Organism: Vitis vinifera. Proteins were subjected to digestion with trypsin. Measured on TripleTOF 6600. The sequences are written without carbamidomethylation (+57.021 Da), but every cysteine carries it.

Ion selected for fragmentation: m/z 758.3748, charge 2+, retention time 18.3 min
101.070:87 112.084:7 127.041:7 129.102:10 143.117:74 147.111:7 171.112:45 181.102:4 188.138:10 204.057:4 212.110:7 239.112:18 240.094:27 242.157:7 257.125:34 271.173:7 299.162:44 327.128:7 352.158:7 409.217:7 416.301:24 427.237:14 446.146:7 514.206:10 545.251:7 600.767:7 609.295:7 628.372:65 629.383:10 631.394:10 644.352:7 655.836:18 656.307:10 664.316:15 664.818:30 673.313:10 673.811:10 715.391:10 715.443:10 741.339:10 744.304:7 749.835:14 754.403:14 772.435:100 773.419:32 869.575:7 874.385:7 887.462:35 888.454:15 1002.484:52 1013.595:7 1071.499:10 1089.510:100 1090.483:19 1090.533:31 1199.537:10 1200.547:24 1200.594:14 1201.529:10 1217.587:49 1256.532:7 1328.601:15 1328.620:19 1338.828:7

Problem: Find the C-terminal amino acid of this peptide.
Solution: That is lysine (K).

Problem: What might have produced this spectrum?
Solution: GLQQSDDGSPDRLK, probability 99%

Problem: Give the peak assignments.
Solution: 772.435 = y7; 1089.510 = y10; 101.070 = imm Q; 143.117 = a2; 628.372 = y5; 1002.484 = y9; 1217.587 = y11; 171.112 = b2; 299.162 = b3; 887.462 = y8; 257.125 = int QQ; 664.818 = y12-NH3 2+; 416.301 = y3; 1200.547 = y11-NH3; 664.316 = y12-H2O 2+; 888.454 = y8 iso1; 1328.601 = y12-NH3; 427.237 = b4; 749.835 = parent-NH3 2+; 754.403 = y7-H2O; 129.102 = y1-H2O; 629.383 = y5 iso1; 673.313 = y12 2+; 673.811 = y12 2+ iso1; 715.391 = y6; 1071.499 = y10-H2O; 1199.537 = y11-H2O; 112.084 = imm R-NH3; 147.111 = y1; 271.173 = a3; 409.217 = b4-H2O; 446.146 = int QSDD; 545.251 = y10 2+; 600.767 = y11-NH3 2+; 609.295 = y11 2+; 744.304 = b7; 1256.532 = b12

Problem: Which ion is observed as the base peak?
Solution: It is y7 at m/z 772.435: the last 7 residues (GSPDRLK), charge 1+.

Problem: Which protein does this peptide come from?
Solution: Reverse transcriptase domain-containing protein (VitviT2T_018375, A0ABY9CX56), residues 463 to 476; number of other genes with the same peptide: 12.

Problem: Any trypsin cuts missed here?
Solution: Count: 1. Location: after R12.

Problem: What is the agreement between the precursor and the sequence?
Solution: m/z calculated: 758.3735. Resulting error: +1.7 ppm.